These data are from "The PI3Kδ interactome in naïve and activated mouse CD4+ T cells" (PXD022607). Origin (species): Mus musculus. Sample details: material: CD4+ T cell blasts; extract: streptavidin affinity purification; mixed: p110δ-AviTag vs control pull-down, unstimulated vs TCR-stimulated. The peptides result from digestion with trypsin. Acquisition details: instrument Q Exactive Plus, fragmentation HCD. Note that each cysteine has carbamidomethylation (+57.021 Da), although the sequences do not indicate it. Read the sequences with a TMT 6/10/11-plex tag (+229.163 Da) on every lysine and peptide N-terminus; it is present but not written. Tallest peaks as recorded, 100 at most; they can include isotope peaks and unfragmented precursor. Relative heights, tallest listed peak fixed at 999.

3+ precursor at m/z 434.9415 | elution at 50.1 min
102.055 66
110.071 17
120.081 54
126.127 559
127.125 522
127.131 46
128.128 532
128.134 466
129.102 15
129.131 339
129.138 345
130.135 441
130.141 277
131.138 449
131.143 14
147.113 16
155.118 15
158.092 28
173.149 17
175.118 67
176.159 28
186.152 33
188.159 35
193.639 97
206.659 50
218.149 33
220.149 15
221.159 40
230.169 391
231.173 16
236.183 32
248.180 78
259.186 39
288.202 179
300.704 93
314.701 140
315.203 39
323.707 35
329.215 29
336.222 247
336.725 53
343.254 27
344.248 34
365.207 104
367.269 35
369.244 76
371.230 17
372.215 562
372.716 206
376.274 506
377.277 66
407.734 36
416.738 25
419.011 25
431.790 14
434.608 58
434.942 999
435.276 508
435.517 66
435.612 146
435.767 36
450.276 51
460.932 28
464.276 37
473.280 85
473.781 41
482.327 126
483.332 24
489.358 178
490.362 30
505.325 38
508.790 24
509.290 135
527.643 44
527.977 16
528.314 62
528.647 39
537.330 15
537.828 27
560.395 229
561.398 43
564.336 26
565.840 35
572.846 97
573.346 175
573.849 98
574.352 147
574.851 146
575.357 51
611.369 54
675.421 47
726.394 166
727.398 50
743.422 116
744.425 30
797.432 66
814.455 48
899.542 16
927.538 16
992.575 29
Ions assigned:
- y1, 376.274
- y2, 489.358
- y3, 560.395
- y4, 675.421
- b1++, 193.639
- b3++, 314.701
- b4, 743.422
- b4++, 372.215
- b5, 814.455
- b5++, 407.734
- b6, 927.538
- b6++, 464.276
- y6-H2O, 899.542
- y6-H2O++, 450.276
- b2-NH3, 482.327
- b3-NH3, 611.369
- b4-NH3, 726.394
- b5-NH3, 797.432
- precursor+++, 434.942
- imm(E), 102.055
- intact tag, 230.169
- reporter ion, 126.127
- reporter ion, 127.125
- reporter ion, 127.131
- reporter ion, 128.128
- reporter ion, 128.134
- reporter ion, 129.131
- reporter ion, 129.138
- reporter ion, 130.135
- reporter ion, 130.141
- reporter ion, 131.138
- reporter ion, 131.143
- intact tag M+1, 231.173
- b3++ M+1, 315.203
- b4++ M+1, 372.716
- y1 M+1, 377.277
- precursor+++ M+1, 435.276
- precursor+++ M+2, 435.612
- b2-NH3 M+1, 483.332
- y2 M+1, 490.362
- y3 M+1, 561.398
- b4-NH3 M+1, 727.398
- b4 M+1, 744.425
Candidate peptides:
#1 RLEDALK 95%
Modifications: only the fixed ones
Chemical formula: C52[13C]8H105N13[15N]2O16
Intensity explained: 74%
Backbone bonds with an ion: 5 of 6
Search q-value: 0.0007
Source protein: Transmembrane protein 214 (Tmem214, Q8BM55)
Position in protein: 110-116
Species: Mus musculus
Neutral mass: 1301.803 Da
Stretches of unproven order: L2-E3